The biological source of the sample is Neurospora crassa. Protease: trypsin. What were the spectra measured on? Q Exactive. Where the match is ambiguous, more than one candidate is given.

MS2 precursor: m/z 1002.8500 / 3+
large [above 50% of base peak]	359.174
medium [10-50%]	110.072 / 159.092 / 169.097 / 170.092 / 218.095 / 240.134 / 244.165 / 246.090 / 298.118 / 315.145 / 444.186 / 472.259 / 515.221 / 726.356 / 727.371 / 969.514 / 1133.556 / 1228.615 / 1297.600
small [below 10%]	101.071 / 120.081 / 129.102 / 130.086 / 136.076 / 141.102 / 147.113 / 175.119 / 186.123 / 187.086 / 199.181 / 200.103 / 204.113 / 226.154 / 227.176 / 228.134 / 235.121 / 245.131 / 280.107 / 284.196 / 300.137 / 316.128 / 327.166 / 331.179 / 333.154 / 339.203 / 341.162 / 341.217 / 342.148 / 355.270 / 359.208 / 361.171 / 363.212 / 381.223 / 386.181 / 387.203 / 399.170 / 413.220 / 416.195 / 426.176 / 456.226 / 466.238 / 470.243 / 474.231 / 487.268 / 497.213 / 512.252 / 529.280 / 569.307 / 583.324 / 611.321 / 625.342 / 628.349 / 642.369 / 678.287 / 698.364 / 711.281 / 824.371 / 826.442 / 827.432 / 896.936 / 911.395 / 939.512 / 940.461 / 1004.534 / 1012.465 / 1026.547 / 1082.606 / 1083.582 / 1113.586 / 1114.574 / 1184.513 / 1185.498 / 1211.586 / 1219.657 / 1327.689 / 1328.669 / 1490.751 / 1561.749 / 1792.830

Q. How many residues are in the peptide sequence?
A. Number of residues: 28.

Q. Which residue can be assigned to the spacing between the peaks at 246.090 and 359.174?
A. The gap amounts to 113.084; the matching residue is leucine or isoleucine (L/I) at residue mass 113.084.

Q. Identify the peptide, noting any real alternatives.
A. NMLIIGVPAAFSPAC[+57.0215]SASHIPSYIQHPK, probability 0.99

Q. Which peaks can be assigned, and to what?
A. 101.071 imm(Q); 110.072 imm(H); 120.081 imm(F); 129.102 y1-H2O; 130.086 y1-NH3; 136.076 imm(Y); 147.113 y1; 218.095 a2; 226.154 y2-H2O; 240.134 int. PAA; 244.165 y2; 246.090 b2; 284.196 int. IIG; 331.179 a3; 339.203 int. VPAA; 341.162 b3-H2O; 342.148 b3-NH3; 359.174 b3; 363.212 y3-H2O; 381.223 y3; 387.203 int. PAAF; 472.259 b4; 474.231 int. PAAFS; 625.342 b6-NH3; 642.369 b6; 726.356 int. PSYIQH; 896.936 y16²⁺; 940.461 y17²⁺; 969.514 y8; 1082.606 y9; 1133.556 y21²⁺; 1211.586 y23²⁺; 1219.657 y10

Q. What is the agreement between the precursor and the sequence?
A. Calc. m/z 1002.8491, error +0.9 ppm.

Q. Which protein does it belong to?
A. AhpC/TSA family protein (NCU06880, Q7S3H3), residues 73 to 100.

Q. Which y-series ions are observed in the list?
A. y1, y2, y3, y8, y9, y10, y16, y17, y21 and y23.